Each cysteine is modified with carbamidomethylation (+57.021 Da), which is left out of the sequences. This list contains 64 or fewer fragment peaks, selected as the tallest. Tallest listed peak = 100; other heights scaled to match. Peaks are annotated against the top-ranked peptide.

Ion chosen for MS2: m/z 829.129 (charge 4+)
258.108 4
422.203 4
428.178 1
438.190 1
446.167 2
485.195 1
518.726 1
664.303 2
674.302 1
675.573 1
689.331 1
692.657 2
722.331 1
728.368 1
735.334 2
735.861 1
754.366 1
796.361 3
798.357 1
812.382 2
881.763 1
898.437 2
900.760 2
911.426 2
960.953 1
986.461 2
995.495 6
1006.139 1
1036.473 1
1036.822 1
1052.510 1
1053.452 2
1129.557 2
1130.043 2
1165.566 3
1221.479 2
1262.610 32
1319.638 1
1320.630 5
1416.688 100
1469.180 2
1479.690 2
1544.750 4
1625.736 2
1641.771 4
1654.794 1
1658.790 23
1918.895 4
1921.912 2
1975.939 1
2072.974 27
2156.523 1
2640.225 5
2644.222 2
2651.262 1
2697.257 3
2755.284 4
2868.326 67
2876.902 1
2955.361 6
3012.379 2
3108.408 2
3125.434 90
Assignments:
911.426 → y19++
1918.895 → y20
1975.939 → y21
2072.974 → y22
1129.557 → y24++
2755.284 → y30
2868.326 → y31
2955.361 → y32
3012.379 → y33
446.167 → b5
1469.180 → y32-H2O++
258.108 → int. GSP(+15.99)
422.203 → int. PGPP(+15.99)G
Interpretation: GM(+15.99)PGSP(+15.99)GGPGNDGKPGPP(+15.99)GSQGESGRP(+15.99)GPP(+15.99)GPSGPR, probability 15% / GMP(+15.99)GSP(+15.99)GGPGNDGKPGPP(+15.99)GSQGESGRP(+15.99)GP(+15.99)PGPSGPR, probability 15% / another sequence or form, probability 70%
Measured neutral mass: 3312.487 Da

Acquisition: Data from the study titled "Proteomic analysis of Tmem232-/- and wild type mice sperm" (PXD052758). Source species: Mus musculus. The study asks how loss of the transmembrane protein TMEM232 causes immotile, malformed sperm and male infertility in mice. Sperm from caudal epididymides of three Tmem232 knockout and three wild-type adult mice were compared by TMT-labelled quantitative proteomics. The peptides result from digestion with trypsin. Recorded on timsTOF Pro. Multiply charged fragments may be listed at their singly charged m/z, since the data were charge-deconvoluted.